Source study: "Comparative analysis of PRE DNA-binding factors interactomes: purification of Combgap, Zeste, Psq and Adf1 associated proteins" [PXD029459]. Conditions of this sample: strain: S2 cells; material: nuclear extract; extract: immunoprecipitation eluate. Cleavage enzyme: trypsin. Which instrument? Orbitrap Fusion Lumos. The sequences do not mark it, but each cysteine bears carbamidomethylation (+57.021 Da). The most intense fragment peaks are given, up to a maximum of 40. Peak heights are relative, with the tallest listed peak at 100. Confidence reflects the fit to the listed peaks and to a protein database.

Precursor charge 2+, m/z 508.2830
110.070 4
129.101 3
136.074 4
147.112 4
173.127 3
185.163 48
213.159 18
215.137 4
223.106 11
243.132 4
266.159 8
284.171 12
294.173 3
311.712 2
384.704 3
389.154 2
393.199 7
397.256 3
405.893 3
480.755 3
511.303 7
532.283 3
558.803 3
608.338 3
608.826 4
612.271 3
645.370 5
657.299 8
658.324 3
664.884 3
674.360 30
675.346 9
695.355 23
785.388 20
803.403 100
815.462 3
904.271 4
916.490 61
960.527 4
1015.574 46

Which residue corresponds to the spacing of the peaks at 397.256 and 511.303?
The separation is 114.047, consistent with asparagine (N) at residue mass 114.043.

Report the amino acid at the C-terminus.
Lysine, symbol K.

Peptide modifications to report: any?
None.

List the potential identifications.
VLEYNLHK
Confidence: 0.99

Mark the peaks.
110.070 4 imm H
129.101 3 y_1-H2O
136.074 4 imm Y
147.112 4 y_1
173.127 3 ?
185.163 48 a_2
213.159 18 b_2
215.137 4 internal LE-CO
223.106 11 ?
243.132 4 internal LE
266.159 8 y_2-H2O
284.171 12 y_2
294.173 3 ?
311.712 2 ?
384.704 3 ?
389.154 2 ?
393.199 7 y_6-H2O(2+)
397.256 3 y_3
405.893 3 ?
480.755 3 ?
511.303 7 y_4
532.283 3 ?
558.803 3 ?
608.338 3 ?
608.826 4 ?
612.271 3 ?
645.370 5 ?
657.299 8 ?
658.324 3 ?
664.884 3 ?
674.360 30 y_5
675.346 9 ?
695.355 23 ?
785.388 20 y_6-H2O
803.403 100 y_6
815.462 3 ?
904.271 4 ?
916.490 61 y_7
960.527 4 ?
1015.574 46 ?

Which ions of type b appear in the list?
b2.

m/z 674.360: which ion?
That's y_5 at m/z 674.360, in other words the last 5 residues (YNLHK), charge 1+.

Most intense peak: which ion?
m/z: 803.403 | Ion: y_6 | Description: the last 6 residues (EYNLHK), charge 1+

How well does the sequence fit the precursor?
The mass error is +1.6 ppm, as the calculated m/z is 508.2822.